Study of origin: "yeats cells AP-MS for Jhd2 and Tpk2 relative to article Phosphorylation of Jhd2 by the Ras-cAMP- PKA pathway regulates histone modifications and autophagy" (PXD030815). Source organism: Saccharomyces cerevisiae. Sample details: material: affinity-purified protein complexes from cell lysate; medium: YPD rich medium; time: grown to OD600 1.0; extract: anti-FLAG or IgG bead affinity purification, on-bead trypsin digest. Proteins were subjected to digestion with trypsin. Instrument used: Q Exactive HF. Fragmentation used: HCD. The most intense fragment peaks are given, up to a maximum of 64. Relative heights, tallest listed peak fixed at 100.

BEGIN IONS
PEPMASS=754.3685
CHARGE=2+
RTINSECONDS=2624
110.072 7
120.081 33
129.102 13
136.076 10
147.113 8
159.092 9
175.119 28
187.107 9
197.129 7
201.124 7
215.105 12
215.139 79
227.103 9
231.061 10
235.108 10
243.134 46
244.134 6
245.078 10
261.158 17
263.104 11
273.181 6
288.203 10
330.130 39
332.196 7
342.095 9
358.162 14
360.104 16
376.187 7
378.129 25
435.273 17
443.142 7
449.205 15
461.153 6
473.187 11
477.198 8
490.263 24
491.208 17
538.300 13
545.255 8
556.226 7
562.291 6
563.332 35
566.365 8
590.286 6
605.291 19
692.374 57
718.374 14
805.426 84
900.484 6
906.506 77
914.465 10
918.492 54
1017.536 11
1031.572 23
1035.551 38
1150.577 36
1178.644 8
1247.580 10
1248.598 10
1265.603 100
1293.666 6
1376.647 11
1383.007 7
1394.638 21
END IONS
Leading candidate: LEDDETLEQFLR, 0.99
Modifications: none; Calculated mass: 1506.7202 Da; Matched intensity: 55%; From protein: Fimbrin (SAC6, P32599); Position in protein: 275-286; Protein's organism: Saccharomyces cerevisiae
Annotation:
| m/z | ion |
|---|---|
| 120.08 | imm. F |
| 175.12 | y1 |
| 215.14 | a2 |
| 231.06 | int. DD |
| 243.13 | b2 |
| 245.08 | int. ED |
| 261.16 | int. FL |
| 288.20 | y2 |
| 342.10 | int. EDD-H2O |
| 358.16 | b3 |
| 360.10 | int. EDD |
| 435.27 | y3 |
| 461.15 | int. DDET |
| 473.19 | b4 |
| 563.33 | y4 |
| 692.37 | y5 |
| 906.51 | y7 |
| 1017.54 | y8-H2O |
| 1035.55 | y8 |
| 1150.58 | y9 |
| 1265.60 | y10 |
| 1376.65 | y11-H2O |
| 1394.64 | y11 |